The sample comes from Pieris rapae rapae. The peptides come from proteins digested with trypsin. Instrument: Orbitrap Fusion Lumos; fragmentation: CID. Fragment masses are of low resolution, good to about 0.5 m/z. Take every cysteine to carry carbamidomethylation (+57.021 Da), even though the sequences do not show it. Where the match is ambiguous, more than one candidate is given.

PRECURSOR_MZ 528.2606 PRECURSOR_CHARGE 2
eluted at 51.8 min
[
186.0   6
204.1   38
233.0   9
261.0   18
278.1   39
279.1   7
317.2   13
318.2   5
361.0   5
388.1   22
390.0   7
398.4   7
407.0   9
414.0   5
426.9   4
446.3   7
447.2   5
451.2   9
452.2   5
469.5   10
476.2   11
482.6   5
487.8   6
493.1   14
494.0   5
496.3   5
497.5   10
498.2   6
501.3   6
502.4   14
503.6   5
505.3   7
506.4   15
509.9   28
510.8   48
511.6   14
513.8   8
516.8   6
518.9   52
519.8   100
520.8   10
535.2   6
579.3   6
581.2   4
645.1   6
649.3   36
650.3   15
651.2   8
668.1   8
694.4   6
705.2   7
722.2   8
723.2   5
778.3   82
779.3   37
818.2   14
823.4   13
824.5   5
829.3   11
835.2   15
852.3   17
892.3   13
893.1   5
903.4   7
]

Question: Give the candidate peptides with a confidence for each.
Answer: {"YNENFALGK": "confident, 99%"}

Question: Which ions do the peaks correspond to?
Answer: 778.3 y7, 518.9 precursor-H2O++, 278.1 b2, 204.1 y2, 779.3 y7 M+1, 649.3 y6, 388.1 y4, 261.0 b2-NH3, 852.3 b7, 650.3 y6 M+1, 493.1 a4, 317.2 y3, 892.3 y8 or b8-NH3, 407.0 b3, 668.1 b5, 722.2 b6-NH3, 390.0 b3-NH3, 535.2 y5, 186.0 y2-H2O

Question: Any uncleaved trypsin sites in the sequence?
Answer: None were missed.